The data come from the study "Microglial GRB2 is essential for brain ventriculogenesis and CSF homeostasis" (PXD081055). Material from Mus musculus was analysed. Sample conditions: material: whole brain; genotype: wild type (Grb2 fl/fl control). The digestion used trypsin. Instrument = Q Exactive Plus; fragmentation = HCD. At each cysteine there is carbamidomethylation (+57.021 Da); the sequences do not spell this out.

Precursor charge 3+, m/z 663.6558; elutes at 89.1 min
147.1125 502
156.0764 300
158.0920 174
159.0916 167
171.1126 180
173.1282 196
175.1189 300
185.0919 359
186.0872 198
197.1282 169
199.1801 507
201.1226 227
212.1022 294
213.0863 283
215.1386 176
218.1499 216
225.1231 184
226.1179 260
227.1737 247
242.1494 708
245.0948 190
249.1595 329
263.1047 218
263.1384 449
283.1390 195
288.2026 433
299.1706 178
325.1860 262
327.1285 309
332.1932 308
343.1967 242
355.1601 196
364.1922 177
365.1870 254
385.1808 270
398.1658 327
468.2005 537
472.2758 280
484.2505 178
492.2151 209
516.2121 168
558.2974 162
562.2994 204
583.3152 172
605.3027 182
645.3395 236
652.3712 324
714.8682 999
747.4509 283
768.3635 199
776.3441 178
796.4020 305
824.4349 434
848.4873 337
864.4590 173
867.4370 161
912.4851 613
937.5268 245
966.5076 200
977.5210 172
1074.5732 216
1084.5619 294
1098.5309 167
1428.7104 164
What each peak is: y1 +K = 147.11 | y2 +A = 218.15 | y3 +N = 332.19 | y5 +MV = 562.30 | y7 +YV = 824.43 | y8 +L = 937.53 | y9 +H = 1074.57 | y12 +PQE = 1428.71 | y12++ = 714.87 | y13++ +Y = 796.40 | b2 +DP = 213.09 | b3 +N = 327.13 | b4 +A = 398.17 | y2-NH3 = 201.12 | a2 = 185.09 | internal PNA = 283.14 | internal PQE = 355.16 | internal PQEHL = 605.30 | internal PQEHLY = 768.36
Best candidate: DPNAYPQEHLYVMVNAK - 99%
Mods: none
Chemical formula: C89H133N23O27S
Precursor error: -0.3 ppm
Intensity explained: 33%
Backbone bonds with an ion: 11 of 16
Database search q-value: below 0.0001
Neutral mass: 1987.946 Da
Order not fixed by the main ion series: D1-P2, P6-E8, Y11-V12, M13-V14